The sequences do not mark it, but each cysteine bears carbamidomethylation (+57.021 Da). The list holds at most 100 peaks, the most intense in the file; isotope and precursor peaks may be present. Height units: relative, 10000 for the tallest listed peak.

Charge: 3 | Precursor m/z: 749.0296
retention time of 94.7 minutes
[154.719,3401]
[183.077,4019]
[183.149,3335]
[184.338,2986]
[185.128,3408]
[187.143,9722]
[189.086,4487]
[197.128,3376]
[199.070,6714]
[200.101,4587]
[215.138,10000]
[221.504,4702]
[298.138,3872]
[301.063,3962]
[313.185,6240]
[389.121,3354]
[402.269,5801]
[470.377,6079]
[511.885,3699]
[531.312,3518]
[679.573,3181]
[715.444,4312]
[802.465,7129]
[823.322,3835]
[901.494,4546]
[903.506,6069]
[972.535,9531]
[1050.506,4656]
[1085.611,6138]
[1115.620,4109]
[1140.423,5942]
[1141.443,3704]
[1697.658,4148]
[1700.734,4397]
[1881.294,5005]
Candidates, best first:
- ESVGSDEHWMLATSALEAALK (strong, 90%)
Mods: none
Elemental formula: C97H153N25O34S
Calculated mass: 2244.0732 Da
Precursor mass error: -2.8 ppm
Matched intensity: 27%
Source protein: Threonine--tRNA ligase (thrS, A0A0K2G831)
Position in protein: 426-446
Species: Nitrospira moscoviensis
Measured neutral mass: 2244.067 Da
Order not shown by the fragments: E1-A12, S14-L16, A18-K21
Annotated peaks: 189.086 is a2, 199.070 is b2-18, 298.138 is b3-18, 402.269 is y4, 531.312 is y5, 802.465 is y8, 823.322 is b8-18, 903.506 is y9, 1140.423 is b10-18

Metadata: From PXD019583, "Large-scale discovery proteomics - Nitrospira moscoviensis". The sample was prepared from Nitrospira moscoviensis. The sample: run type: fraction series; strain: M-1; genome: NZ_CP011801.1; material: cells; medium: NOB mineral salts medium with nitrite; setting: membrane bioreactor, steady state; extract: soluble protein fraction, high pH reversed-phase fractionated; fraction: high pH fraction 7. The sample was digested using trypsin. The experiment used Q Exactive as its mass spectrometer.